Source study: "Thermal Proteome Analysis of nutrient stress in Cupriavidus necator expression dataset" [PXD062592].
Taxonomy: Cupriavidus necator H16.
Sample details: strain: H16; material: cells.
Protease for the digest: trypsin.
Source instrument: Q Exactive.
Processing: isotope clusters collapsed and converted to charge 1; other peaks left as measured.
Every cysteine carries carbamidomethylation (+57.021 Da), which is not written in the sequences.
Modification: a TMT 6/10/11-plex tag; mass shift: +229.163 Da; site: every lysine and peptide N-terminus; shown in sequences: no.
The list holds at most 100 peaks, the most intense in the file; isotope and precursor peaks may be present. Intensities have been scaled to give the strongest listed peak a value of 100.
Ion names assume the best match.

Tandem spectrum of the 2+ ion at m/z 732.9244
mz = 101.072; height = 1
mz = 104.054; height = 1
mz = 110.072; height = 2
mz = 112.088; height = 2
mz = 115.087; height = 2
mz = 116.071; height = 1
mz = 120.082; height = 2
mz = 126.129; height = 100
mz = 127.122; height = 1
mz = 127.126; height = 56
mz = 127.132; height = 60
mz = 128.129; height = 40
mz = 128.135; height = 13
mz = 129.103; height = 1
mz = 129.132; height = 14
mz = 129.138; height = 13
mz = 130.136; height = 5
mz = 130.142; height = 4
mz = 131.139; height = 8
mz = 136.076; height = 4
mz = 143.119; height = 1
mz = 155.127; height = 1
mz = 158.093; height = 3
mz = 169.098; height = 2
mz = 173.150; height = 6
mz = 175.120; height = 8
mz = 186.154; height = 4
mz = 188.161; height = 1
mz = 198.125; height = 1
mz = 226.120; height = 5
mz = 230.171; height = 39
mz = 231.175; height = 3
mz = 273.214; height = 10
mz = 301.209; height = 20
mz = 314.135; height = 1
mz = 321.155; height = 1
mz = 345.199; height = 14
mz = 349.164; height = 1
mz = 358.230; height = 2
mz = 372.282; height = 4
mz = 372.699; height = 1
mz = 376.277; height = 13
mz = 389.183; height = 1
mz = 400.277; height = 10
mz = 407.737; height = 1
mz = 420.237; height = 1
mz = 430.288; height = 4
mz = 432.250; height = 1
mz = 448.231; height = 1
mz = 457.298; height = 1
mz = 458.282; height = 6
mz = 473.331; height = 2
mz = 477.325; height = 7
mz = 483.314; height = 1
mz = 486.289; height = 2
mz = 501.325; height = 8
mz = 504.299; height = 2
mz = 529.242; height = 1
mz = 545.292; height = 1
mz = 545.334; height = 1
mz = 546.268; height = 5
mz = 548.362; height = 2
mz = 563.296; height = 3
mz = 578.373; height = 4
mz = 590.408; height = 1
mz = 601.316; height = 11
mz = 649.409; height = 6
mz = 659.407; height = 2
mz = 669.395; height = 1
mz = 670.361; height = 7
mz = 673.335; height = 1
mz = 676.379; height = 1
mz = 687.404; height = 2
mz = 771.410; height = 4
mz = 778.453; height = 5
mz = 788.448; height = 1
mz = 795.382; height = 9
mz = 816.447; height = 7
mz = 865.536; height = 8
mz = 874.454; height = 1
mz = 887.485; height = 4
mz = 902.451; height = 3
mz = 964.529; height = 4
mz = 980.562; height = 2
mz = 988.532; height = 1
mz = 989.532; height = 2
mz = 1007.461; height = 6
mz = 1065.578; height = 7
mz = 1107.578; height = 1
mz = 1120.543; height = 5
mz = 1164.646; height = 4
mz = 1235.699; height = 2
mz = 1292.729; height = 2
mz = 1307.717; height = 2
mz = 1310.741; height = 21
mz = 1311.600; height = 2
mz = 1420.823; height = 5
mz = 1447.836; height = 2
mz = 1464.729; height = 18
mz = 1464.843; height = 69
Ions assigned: y1 = 376.277, y2 = 477.325, y3 = 578.373, y4 = 649.409, y5 = 778.453, y6 = 964.529, y7 = 1065.578, y8 = 1164.646, b1 = 301.209, b2 = 400.277, b3 = 501.325, b4 = 687.404, b5 = 816.447, b6 = 887.485, b7 = 988.532, b3-H2O = 483.314, b4-H2O = 669.395, a1 = 273.214, a2 = 372.282, a3 = 473.331, a4 = 659.407, a5 = 788.448, prec = 1464.843, whole tag = 230.171, reporter ion = 126.129, reporter ion = 127.122, reporter ion = 127.126, reporter ion = 127.132, reporter ion = 128.129, reporter ion = 128.135, reporter ion = 129.132, reporter ion = 129.138, reporter ion = 130.136, reporter ion = 130.142, reporter ion = 131.139, whole tag iso1 = 231.175
Peptide candidates: {"AVTWEATTK": "very high"}
Mods: only the fixed ones
Molecular formula: C61[13C]8H111N13[15N]2O19
Calculated mass: 1463.8390 Da
Explained intensity: 71%
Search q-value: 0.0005
Species: Cupriavidus necator
Measured neutral mass: 1463.834 Da